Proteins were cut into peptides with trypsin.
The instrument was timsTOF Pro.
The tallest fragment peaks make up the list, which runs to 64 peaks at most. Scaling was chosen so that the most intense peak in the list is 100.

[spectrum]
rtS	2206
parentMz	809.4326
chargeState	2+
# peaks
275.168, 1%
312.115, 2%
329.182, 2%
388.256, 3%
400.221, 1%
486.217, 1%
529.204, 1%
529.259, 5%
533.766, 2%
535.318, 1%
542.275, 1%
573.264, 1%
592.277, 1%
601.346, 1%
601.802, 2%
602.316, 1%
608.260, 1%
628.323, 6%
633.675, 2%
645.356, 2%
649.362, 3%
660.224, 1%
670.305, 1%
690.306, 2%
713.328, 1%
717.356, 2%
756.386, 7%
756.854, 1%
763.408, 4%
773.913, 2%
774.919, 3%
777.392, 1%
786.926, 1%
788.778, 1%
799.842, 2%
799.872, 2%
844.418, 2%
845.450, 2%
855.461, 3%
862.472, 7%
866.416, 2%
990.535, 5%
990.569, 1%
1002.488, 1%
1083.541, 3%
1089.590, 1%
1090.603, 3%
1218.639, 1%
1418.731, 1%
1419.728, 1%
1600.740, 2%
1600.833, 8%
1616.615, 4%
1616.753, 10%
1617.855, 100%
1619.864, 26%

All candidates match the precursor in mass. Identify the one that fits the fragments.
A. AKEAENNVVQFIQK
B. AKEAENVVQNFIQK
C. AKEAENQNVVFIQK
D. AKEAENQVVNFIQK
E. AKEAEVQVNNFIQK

E

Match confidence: very strong, 99%
Fragment annotation: 1617.86 = precursor+ | 756.39 = b7+ | 862.47 = y7+ | 628.32 = b6+ | 990.54 = y8+ | 529.26 = b5+ | 763.41 = y6+ | 649.36 = y5+ | 388.26 = y3+ | 855.46 = b8+ | 1083.54 = b10+ | 329.18 = b3+ | 533.77 = b10-NH3++ | 845.45 = y7-NH3+ | 645.36 = y11++ | 773.91 = y13++ | 535.32 = y4+ | 1419.73 = y12+ isotope | 275.17 = y2+ | 1218.64 = y10+ | 542.28 = b10++ | 400.22 = b4+ | 1089.59 = y9+ | 1418.73 = y12+